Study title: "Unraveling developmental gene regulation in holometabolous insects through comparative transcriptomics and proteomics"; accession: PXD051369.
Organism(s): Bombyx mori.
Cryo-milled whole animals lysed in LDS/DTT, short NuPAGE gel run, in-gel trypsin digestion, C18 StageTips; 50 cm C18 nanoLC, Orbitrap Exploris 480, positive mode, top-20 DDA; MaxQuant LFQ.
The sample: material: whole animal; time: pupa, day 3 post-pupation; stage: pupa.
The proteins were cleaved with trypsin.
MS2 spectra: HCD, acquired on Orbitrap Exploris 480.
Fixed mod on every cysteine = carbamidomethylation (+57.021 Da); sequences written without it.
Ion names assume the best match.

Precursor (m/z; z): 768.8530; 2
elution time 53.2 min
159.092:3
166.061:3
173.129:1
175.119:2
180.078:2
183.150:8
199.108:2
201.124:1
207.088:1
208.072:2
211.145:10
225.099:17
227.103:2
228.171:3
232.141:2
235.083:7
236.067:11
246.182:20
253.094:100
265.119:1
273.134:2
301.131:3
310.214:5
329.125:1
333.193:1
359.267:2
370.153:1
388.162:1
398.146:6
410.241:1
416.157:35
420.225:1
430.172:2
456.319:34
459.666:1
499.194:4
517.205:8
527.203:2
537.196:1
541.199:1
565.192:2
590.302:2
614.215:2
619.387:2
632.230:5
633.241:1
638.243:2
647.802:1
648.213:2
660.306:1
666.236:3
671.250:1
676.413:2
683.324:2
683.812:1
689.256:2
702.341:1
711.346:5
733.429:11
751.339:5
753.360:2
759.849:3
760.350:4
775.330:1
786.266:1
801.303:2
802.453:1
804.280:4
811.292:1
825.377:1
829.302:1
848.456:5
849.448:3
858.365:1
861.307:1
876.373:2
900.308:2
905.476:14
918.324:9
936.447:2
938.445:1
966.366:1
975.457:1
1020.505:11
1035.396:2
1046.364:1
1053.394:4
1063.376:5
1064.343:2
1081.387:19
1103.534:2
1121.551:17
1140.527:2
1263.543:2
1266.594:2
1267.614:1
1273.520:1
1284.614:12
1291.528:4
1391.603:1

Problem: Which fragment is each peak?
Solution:
246.182 → y2+ +VK
359.267 → y3+ +I
456.319 → y4+ +P
619.387 → y5+ +Y
676.413 → y6+ +G
733.429 → y7+ +G
848.456 → y8+ +N(deam)
905.476 → y9+ +G
1020.505 → y10+ +D
1121.551 → y11+ +T
1284.614 → y12+ +Y
711.346 → y13++ +H
253.094 → b2+ +DH
416.157 → b3+ +Y
517.205 → b4+ +T
632.230 → b5+ +D
689.256 → b6+ +G
804.280 → b7+ +N(deam)
861.307 → b8+ +G
918.324 → b9+ +G
459.666 → b9++
1081.387 → b10+ +Y
541.199 → b10++
1291.528 → b12+ +PI
228.171 → y2-H2O+
1103.534 → y11-H2O+
1266.594 → y12-H2O+
702.341 → y13-H2O++
235.083 → b2-H2O+
398.146 → b3-H2O+
499.194 → b4-H2O+
614.215 → b5-H2O+
671.250 → b6-H2O+
786.266 → b7-H2O+
900.308 → b9-H2O+
1063.376 → b10-H2O+
1273.520 → b12-H2O+
225.099 → a2+
388.162 → a3+
1053.394 → a10+
759.849 → precursor-H2O++
760.350 → precursor-NH3++
183.150 → int PI-CO
211.145 → int PI
265.119 → int YT
273.134 → int HY-CO
301.131 → int HY
310.214 → int PIV

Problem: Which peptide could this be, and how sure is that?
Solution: DHYTDGN(deam)GGYPIVK, 99%

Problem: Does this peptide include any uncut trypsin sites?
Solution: Count: 0.